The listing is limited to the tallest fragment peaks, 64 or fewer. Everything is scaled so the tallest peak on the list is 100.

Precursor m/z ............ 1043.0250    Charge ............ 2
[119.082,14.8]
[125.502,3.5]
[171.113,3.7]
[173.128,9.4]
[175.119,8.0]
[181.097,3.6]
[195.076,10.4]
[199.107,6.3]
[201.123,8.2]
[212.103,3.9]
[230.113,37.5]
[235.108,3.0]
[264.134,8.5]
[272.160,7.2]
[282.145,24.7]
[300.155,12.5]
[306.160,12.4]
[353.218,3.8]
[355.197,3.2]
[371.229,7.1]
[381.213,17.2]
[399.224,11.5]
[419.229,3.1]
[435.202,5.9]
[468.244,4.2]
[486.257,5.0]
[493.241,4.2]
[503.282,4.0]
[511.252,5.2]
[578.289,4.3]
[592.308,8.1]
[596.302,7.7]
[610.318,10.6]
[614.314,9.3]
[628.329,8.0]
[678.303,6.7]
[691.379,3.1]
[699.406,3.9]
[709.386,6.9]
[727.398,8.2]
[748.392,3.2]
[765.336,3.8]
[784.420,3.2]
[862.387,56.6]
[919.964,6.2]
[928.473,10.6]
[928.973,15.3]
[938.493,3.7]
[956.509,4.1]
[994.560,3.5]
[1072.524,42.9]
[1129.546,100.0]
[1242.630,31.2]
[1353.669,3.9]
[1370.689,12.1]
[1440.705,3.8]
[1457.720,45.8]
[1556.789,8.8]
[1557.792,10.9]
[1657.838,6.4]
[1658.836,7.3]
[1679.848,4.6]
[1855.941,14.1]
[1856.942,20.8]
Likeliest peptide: TQPTTVSQLGPLPSGWEMR (almost certain, 99%)
Monoisotopic mass: 2084.0361 Da | Error: -0.3 ppm | Bond coverage: 14 of 18 | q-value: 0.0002 | Species: Phaffia rhodozyma | Measured neutral mass: 2084.035 Da
Peak assignments: internal LG at 171.113 | internal TV-CO at 173.128 | y1 at 175.119 | internal PT-H2O at 181.097 | internal PT at 199.107 | internal TV at 201.123 | b2-H2O at 212.103 | b2 at 230.113 | internal PTT-H2O at 282.145 | internal PTT at 300.155 | y2 at 306.160 | internal LPSG at 355.197 | internal PTTV at 399.224 | y3 at 435.202 | internal PTTVS at 486.257 | b5-H2O at 511.252 | b6-H2O at 610.318 | internal PTTVSQ at 614.314 | b6 at 628.329 | y5 at 678.303 | y6 at 765.336 | y7 at 862.387 | y17-NH3^2+ at 919.964 | y17^2+ at 928.473 | y17^2+ M+1 at 928.973 | b9-H2O at 938.493 | b9 at 956.509 | y9 at 1072.524 | y10 at 1129.546 | y11 at 1242.630 | y12-NH3 at 1353.669 | y12 at 1370.689 | y13-NH3 at 1440.705 | y13 at 1457.720 | y14 at 1556.789 | y14 M+1 at 1557.792 | y15 at 1657.838 | y15 M+1 at 1658.836 | y17 at 1855.941 | y17 M+1 at 1856.942

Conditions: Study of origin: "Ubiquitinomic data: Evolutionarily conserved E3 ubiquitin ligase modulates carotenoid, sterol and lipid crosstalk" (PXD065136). Origin (species): Phaffia rhodozyma. Sample conditions: strain: CBS 6938; genotype: wild type; material: cells; time: 12 h culture; extract: K-ε-GG ubiquitin remnant peptide enrichment. The protease used was trypsin. Spectra from Q Exactive HF-X, fragmentation method HCD.